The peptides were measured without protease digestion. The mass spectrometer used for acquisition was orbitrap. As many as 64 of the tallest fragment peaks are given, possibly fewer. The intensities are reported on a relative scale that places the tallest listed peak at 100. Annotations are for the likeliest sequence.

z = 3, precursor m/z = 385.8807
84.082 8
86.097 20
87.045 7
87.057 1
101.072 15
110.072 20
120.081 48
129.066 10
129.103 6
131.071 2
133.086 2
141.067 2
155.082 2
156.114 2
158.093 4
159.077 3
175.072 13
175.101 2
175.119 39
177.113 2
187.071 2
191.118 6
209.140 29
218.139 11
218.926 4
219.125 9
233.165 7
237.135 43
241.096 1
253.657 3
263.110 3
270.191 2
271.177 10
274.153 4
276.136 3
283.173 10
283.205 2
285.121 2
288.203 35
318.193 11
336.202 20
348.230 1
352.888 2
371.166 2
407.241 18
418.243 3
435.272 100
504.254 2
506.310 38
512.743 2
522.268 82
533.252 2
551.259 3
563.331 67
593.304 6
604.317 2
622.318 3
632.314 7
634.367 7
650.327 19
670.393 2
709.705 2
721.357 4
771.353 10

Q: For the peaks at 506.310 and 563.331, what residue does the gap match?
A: The residue matching the gap of 57.021 is glycine (G), residue mass 57.021.

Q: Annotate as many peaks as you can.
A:
435.272: y3
522.268: b5
563.331: y5
120.081: immonium F
237.135: b2
175.119: y1
506.310: y4
288.203: y2
209.140: a2
110.072: immonium H
86.097: immonium L/I
336.202: b3
650.327: b7
407.241: b4
101.072: int AG-CO
318.193: b3-H2O
218.139: y3++
129.066: int AG
271.177: y2-NH3
219.125: b2-H2O
634.367: y6
632.314: b7-H2O
593.304: b6
158.093: y1-NH3
721.357: b8
276.136: int GAF
159.077: int AD-CO
253.657: y4++
418.243: y3-NH3
270.191: y2-H2O
504.254: b5-H2O
187.071: int AD

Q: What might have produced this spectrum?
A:
1. HVVADAGAFLR, probability 0.99

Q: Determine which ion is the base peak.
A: m/z 435.272: y3, the last 3 residues (FLR), charge 1+.

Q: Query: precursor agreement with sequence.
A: Error +0.5 ppm vs. calculated m/z 385.8805.

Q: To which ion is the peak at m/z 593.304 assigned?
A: You are looking at b6 at m/z 593.304, which corresponds to the first 6 residues (HVVADA), charge 1+.